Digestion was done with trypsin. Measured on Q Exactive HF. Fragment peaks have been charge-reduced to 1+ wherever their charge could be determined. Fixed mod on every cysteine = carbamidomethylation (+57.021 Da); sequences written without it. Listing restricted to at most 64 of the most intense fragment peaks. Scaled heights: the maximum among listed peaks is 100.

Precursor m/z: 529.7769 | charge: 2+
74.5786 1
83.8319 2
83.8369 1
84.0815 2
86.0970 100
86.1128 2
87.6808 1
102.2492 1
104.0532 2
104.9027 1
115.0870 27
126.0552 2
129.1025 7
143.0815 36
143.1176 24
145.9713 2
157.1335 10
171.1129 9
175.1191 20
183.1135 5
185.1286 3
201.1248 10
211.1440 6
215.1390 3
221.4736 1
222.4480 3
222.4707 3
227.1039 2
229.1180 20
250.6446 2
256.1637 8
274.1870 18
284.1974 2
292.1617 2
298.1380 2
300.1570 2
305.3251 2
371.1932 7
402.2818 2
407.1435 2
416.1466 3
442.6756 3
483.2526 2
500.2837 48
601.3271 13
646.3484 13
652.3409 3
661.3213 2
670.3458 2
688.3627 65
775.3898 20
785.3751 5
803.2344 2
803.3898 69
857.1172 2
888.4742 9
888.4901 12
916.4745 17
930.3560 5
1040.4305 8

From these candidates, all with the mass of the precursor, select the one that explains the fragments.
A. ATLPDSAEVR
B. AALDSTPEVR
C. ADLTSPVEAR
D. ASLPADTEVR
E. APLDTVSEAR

Candidate B. Count the b and y ions that match: 3 for A, 11 for B, 2 for C, 3 for D and 1 for E.

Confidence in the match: 99%
Annotated peaks:
86.0970  Imm-L/I
803.3898  y7
688.3627  y6
500.2837  y4
143.0815  b2
115.0870  a2
229.1180  internal LD
175.1191  y1
274.1870  y2
916.4745  y8
601.3271  y5
157.1335  internal AL-28
201.1248  internal LD-28
256.1637  b3
371.1932  b4
785.3751  b8
185.1286  internal AL
670.3458  y6-18
300.1570  internal ALD
483.2526  y4-17
227.1039  internal PE
292.1617  y5-18(2+)